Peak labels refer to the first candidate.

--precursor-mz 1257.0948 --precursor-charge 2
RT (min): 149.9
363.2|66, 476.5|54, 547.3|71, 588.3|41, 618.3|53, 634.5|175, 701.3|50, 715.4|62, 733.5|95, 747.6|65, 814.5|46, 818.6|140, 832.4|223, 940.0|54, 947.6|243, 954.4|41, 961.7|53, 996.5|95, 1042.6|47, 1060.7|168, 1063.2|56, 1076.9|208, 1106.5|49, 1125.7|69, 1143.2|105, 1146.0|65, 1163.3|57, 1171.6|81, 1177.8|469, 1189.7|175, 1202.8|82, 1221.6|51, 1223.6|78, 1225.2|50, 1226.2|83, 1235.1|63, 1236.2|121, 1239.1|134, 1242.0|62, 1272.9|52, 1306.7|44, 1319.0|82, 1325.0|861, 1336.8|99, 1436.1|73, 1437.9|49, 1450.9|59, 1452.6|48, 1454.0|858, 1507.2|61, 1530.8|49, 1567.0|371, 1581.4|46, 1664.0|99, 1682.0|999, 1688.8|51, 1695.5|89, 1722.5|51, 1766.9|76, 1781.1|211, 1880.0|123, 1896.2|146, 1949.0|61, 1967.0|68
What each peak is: 363.2 -> y3, 476.5 -> y4, 547.3 -> y5, 634.5 -> y6, 747.6 -> y7, 818.6 -> y8, 1076.9 -> y10, 1177.8 -> y11, 1325.0 -> y12, 1454.0 -> y13, 1567.0 -> y14, 1682.0 -> y15, 1781.1 -> y16, 1896.2 -> y17, 618.3 -> b5, 733.5 -> b6, 832.4 -> b7, 1060.7 -> b9, 1189.7 -> b10, 1336.8 -> b11, 1437.9 -> b12, 1766.9 -> b15, 1880.0 -> b16, 1967.0 -> b17, 1306.7 -> y12-H2O, 1436.1 -> y13-H2O, 1664.0 -> y15-H2O, 715.4 -> b6-H2O, 814.5 -> b7-H2O, 1042.6 -> b9-H2O, 1171.6 -> b10-H2O, 1319.0 -> b11-H2O, 1949.0 -> b17-H2O, 947.6 -> b8 or y9
Potential peptides:
- M(+15.99)LELDDVDLEFTEEALSAISEK, 99%
Modified residues: oxidation on M1 | Intensity explained: 77% | Protein match: ATP-dependent Clp protease ATP-binding subunit ClpX (clpX, A6QHK8) | Position in protein: 334-355 | Protein's organism: Staphylococcus aureus | Observed mass: 2512.175 Da

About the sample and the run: The sample was sourced from Staphylococcus aureus subsp. aureus str. Newman. Peptides were produced with trypsin as the protease. Acquired with CID fragmentation. MS2 resolution: low (0.5 m/z tolerance).